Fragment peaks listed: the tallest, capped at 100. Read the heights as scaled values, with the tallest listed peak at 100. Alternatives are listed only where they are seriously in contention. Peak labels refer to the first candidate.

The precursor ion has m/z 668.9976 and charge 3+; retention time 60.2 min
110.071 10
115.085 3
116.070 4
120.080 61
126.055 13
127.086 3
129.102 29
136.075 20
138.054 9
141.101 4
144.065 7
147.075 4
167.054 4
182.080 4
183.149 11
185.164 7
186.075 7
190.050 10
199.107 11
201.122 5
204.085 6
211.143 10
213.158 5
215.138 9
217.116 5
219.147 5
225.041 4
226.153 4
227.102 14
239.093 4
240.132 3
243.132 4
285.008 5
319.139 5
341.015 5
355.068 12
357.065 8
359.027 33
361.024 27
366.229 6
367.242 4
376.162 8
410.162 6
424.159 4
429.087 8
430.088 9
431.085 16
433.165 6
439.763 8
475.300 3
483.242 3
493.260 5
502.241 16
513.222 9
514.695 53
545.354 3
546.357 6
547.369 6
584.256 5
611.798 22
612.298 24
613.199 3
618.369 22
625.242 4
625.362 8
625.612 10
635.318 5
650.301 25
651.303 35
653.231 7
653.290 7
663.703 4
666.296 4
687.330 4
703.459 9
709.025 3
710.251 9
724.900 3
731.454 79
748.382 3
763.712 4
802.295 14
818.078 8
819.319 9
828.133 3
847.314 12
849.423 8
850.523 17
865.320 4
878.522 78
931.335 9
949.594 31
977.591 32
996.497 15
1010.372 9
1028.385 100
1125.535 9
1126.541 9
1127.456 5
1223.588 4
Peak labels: 110.071 [imm H], 120.080 [imm F], 136.075 [imm Y], 182.080 [y1+], 183.149 [PI-CO internal], 199.107 [PE-CO internal], 211.143 [PI internal], 227.102 [PE internal], 319.139 [y2+], 366.229 [b7++], 367.242 [b3+], 376.162 [y3+], 439.763 [b8++], 513.222 [y4+], 514.695 [y9++], 584.256 [y5+], 618.369 [b6+], 653.231 [PECDAH internal], 703.459 [a7+], 731.454 [b7+], 802.295 [y7+], 850.523 [a8+], 878.522 [b8+], 931.335 [y8+], 949.594 [a9+], 977.591 [b9+], 1010.372 [y9-H2O+], 1028.385 [y9+], 1127.456 [y10+]
Putative IDs:
1. RPIPPGLFVPECDAHGHY | very high, 99%
Molecular formula: C92H133N25O24S | Calculated mass: 2003.9676 Da | Explained intensity: 52% | Observed mass: 2003.971 Da

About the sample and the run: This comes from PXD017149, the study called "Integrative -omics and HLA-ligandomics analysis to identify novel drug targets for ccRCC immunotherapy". The origin of the sample is Homo sapiens. Recorded for this sample: material: tumor tissue; clinical group: clear cell renal cell carcinoma; extract: HLA class II peptides (Tü39 and L243 immunoprecipitation). Data were acquired on peptides that had not been treated with a protease. Acquisition details: instrument LTQ Orbitrap, fragmentation HCD.